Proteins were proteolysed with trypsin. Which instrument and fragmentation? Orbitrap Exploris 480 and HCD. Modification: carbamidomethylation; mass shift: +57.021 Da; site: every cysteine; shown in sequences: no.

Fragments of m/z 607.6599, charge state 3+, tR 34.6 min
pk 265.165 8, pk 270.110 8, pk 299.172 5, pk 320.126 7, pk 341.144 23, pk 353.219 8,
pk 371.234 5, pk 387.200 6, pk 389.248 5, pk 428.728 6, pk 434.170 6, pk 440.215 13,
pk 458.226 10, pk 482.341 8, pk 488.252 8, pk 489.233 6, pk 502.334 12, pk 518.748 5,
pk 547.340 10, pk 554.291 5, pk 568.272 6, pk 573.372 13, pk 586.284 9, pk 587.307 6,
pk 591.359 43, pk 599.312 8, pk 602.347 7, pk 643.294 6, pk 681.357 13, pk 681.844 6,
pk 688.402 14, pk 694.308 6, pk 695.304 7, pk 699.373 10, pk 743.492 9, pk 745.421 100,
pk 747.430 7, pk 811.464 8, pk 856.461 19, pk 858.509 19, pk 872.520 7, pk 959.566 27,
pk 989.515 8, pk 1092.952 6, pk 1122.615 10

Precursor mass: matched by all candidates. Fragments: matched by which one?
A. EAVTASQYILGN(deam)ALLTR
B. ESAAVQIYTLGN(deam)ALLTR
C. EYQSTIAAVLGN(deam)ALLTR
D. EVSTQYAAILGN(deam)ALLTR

B, which is ESAAVQIYTLGN(deam)ALLTR. Tally of matched b and y ions: 6 for A, 11 for B, 6 for C and 6 for D.

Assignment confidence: 0.90
Assignments: b3-H2O 270.110; internal-AVQ 299.172; b4-H2O 341.144; y3 389.248; b5-H2O 440.215; b5 458.226; y4 502.334; b6-H2O 568.272; y5 573.372; b6 586.284; b7-H2O 681.357; y6 688.402; b7 699.373; y7 745.421; y8 858.509; y9 959.566; y10 1122.615